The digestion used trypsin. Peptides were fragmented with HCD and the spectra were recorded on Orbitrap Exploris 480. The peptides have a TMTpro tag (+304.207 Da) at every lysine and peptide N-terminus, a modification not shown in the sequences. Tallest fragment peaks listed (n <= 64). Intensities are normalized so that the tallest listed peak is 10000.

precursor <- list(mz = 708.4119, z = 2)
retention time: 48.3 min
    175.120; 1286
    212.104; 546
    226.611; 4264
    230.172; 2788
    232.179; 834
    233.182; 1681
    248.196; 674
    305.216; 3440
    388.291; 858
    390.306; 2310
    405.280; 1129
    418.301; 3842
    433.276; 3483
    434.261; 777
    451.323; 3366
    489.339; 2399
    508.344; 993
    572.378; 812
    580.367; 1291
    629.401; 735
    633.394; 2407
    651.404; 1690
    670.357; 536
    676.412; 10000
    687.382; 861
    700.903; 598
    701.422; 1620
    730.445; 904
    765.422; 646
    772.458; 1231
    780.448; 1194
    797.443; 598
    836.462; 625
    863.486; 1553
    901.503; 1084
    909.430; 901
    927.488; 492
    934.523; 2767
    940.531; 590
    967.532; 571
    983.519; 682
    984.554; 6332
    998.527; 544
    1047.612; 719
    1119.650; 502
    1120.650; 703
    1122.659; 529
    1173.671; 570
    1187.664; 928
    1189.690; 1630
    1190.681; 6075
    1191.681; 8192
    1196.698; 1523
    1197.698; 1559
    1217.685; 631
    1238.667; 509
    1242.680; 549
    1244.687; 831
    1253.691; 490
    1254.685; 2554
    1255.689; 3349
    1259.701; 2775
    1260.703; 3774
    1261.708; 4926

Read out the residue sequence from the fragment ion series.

The precursor sits at m/z 708.4119 with charge 2+, so the neutral mass is 1414.809 Da.

The y ions, taken from the C-terminus, build up from water plus a proton (19.018):
y1 451.323: +432.305 = K(+304.21)
y2 580.367: +129.044 = E
y3 651.404: +71.037 = A
y4 780.448: +129.044 = E
y5 927.488: +147.040 = M(+15.99)
y6 998.527: +71.039 = A
From the end of the y ladder to the whole peptide (MH+): 417.29 = L/I with the terminal +304.21

b series, read from the N-terminus, beginning at a proton (1.007):
b1 418.301: +417.294 = L/I with the terminal +304.21
b2 489.339: +71.038 = A
b4 765.422: +276.083 = a gap consistent with E + M(+15.99)
b5 836.462: +71.040 = A
MH+ minus water minus the last b ion: 561.34 = a gap consistent with E + K(+304.21)

The matching sequence is LAM[+15.9949]EAEK, which has a calculated mass of 1414.799 Da. The mass differences alone cannot distinguish L from I.

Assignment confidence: 99%
Matched peaks:
305.216,tag ion
390.306,a1
418.301,b1
451.323,y1
489.339,b2
572.378,b3-CH4SO
580.367,y2
633.394,y3-H2O
651.404,y3
676.412,prec-CH4SO++
701.422,b4-CH4SO
765.422,b4
772.458,b5-CH4SO
780.448,y4
836.462,b5
863.486,y5-CH4SO
901.503,b6-CH4SO
927.488,y5
934.523,y6-CH4SO
998.527,y6